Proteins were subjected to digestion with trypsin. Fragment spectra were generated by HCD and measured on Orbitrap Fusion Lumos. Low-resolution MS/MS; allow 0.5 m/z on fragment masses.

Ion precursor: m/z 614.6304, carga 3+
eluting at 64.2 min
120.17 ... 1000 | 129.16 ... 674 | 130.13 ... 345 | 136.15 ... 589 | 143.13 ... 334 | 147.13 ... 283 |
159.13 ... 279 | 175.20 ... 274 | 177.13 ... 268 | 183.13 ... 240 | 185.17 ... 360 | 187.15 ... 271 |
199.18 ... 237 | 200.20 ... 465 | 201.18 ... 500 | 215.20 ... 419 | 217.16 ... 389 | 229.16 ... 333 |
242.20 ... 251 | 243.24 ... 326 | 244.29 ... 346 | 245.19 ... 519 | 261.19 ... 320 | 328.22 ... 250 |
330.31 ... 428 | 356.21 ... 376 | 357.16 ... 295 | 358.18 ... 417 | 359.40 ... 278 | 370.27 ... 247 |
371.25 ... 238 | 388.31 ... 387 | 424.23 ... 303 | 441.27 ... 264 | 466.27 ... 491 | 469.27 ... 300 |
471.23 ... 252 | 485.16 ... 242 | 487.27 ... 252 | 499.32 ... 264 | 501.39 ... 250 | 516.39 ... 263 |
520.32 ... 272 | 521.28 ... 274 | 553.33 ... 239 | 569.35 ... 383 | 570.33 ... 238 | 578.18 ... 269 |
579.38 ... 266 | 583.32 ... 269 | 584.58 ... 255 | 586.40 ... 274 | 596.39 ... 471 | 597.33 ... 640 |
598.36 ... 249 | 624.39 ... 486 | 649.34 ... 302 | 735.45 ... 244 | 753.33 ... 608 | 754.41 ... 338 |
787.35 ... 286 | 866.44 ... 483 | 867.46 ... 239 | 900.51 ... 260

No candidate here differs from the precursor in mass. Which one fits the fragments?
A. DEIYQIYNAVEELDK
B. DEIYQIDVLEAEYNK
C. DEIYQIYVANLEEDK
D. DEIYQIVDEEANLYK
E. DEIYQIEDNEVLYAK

B - DEIYQIDVLEAEYNK. Matched ions (b and y): 6 for A, 12 for B, 7 for C, 7 for D and 6 for E.

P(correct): 99%
Annotated peaks: y1 (147.13), y2 (261.19), y3 (424.23), y4 (553.33), y5 (624.39), y6 (753.33), y7 (866.44), y10++ (597.33), b2 (245.19), b3 (358.18), b4 (521.28), b5 (649.34), y1-H2O (129.16), a2 (217.16), immonium Y (136.15), y6 13C (754.41), y7 13C (867.46)